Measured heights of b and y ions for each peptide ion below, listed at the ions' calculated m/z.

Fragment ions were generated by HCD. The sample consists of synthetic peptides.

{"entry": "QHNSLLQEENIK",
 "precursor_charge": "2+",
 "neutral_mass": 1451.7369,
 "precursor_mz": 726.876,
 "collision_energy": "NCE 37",
 "ions": [[147.11,100,"y1"],[260.20,36,"y2"],[266.12,55,"b2"],[374.24,55,"y3"],[380.17,12,"b3"],[503.28,37,"y4"],[632.33,62,"y5"],[662.85,10,"y11++"],[693.37,10,"b6"],[760.38,40,"y6"],[821.43,12,"b7"],[873.47,50,"y7"],[986.55,12,"y8"],[1073.58,36,"y9"],[1187.63,45,"y10"]]}

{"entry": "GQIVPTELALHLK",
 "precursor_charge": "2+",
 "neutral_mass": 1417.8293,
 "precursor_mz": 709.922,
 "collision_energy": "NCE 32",
 "ions": [[147.11,2,"y1"],[186.09,92,"b2"],[260.20,2,"y2"],[299.17,84,"b3"],[397.26,14,"y3"],[398.24,10,"b4"],[462.78,1,"y8++"],[510.34,6,"y4"],[511.31,18,"y9++"],[560.84,5,"y10++"],[581.38,5,"y5"],[694.46,5,"y6"],[823.50,4,"y7"],[924.55,6,"y8"],[1021.60,100,"y9"],[1022.59,45,"b10"],[1120.67,13,"y10"],[1233.76,5,"y11"]]}

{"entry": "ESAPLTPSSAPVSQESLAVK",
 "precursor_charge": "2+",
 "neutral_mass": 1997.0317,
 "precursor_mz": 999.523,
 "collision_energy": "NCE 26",
 "ions": [[147.11,2,"y1"],[246.18,2,"y2"],[288.12,2,"b3"],[317.22,3,"y3"],[385.17,2,"b4"],[430.30,1,"y4"],[498.26,4,"b5"],[517.33,2,"y5"],[529.30,1,"y10++"],[599.30,18,"b6"],[646.38,2,"y6"],[696.36,1,"b7"],[700.38,15,"y14++"],[750.90,12,"y15++"],[774.44,1,"y7"],[783.39,1,"b8"],[855.97,39,"y17++"],[861.47,4,"y8"],[870.42,1,"b9"],[891.49,7,"y18++"],[941.46,4,"b10"],[1057.59,27,"y10"],[1128.63,7,"y11"],[1215.66,5,"y12"],[1302.69,3,"y13"],[1399.74,100,"y14"],[1500.79,11,"y15"],[1613.87,2,"y16"],[1681.83,1,"b17"],[1710.93,2,"y17"]]}

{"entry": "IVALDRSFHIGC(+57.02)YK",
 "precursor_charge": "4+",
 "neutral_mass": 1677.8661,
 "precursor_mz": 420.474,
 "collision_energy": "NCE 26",
 "ions": [[147.11,7,"y1"],[213.16,8,"b2"],[310.18,5,"y2"],[320.66,1,"y5++"],[389.19,7,"y6++"],[389.86,4,"y9+++"],[465.90,4,"y11+++"],[470.21,1,"y3"],[489.58,100,"y12+++"],[520.29,3,"b9++"],[522.60,59,"y13+++"],[527.23,31,"y4"],[584.29,6,"y9++"],[640.31,25,"y5"],[641.80,8,"y10++"],[698.35,27,"y11++"],[733.86,27,"y12++"],[777.37,3,"y6"]]}

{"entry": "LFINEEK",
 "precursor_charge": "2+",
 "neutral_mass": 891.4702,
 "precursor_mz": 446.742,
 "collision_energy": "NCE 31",
 "ions": [[147.11,8,"y1"],[261.16,27,"b2"],[276.16,24,"y2"],[316.67,1,"y5++"],[374.24,1,"b3"],[390.20,1,"y6++"],[405.20,13,"y3"],[488.29,1,"b4"],[519.24,48,"y4"],[632.33,100,"y5"],[779.39,52,"y6"]]}

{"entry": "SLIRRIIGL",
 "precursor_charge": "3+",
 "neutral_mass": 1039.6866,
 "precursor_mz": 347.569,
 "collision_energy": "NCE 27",
 "ions": [[132.10,27,"y1"],[189.12,12,"y2"],[201.12,10,"b2"],[313.71,43,"b5++"],[314.21,9,"b3"],[364.25,24,"y6++"],[370.25,9,"b6++"],[420.79,100,"y7++"],[426.79,13,"b7++"],[455.30,75,"b8++"],[477.33,45,"y8++"]]}

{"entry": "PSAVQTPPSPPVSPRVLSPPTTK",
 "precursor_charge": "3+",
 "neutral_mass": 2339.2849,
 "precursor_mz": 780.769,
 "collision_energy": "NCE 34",
 "ions": [[147.11,17,"y1"],[185.09,20,"b2"],[248.16,9,"y2"],[256.13,45,"b3"],[355.20,22,"b4"],[483.26,8,"b5"],[543.31,23,"y5"],[584.30,11,"b6"],[681.36,6,"b7"],[689.91,6,"y13++"],[738.43,47,"y14++"],[781.95,14,"y15++"],[830.48,23,"y16++"],[879.00,100,"y17++"],[899.50,5,"b18++"],[929.53,9,"y18++"],[1182.68,4,"y11"],[1378.81,8,"y13"],[1475.86,11,"y14"],[1562.89,6,"y15"],[1659.94,7,"y16"]]}

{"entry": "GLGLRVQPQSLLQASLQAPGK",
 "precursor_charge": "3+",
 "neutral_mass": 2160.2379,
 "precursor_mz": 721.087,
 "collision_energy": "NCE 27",
 "ions": [[147.11,7,"y1"],[171.11,5,"b2"],[204.13,9,"y2"],[228.13,5,"b3"],[301.19,100,"y3"],[341.22,1,"b4"],[350.70,1,"y7++"],[362.73,3,"b7++"],[372.22,42,"y4"],[386.22,1,"y8++"],[411.25,4,"b8++"],[450.25,7,"y9++"],[475.28,18,"b9++"],[497.32,5,"b5"],[500.28,18,"y5"],[506.79,6,"y10++"],[518.80,55,"b10++"],[563.33,1,"y11++"],[575.34,45,"b11++"],[596.39,5,"b6"],[613.37,20,"y6"],[631.88,37,"b12++"],[695.91,19,"b13++"],[700.40,62,"y7"],[719.41,14,"y14++"],[724.45,79,"b7"],[731.43,28,"b14++"],[771.44,76,"y8"],[774.95,7,"b15++"],[821.50,1,"b8"],[831.49,1,"b16++"],[895.52,3,"b17++"],[899.49,72,"y9"],[911.02,1,"y17++"],[931.04,9,"b18++"],[949.56,14,"b9"],[979.56,1,"b19++"],[996.07,7,"y19++"],[1012.58,33,"y10"],[1036.59,16,"b10"],[1052.62,1,"y20++"],[1125.66,4,"y11"],[1149.67,27,"b11"],[1212.69,9,"y12"],[1262.76,19,"b12"],[1390.82,1,"b13"],[1437.81,1,"y14"],[1461.85,2,"b14"]]}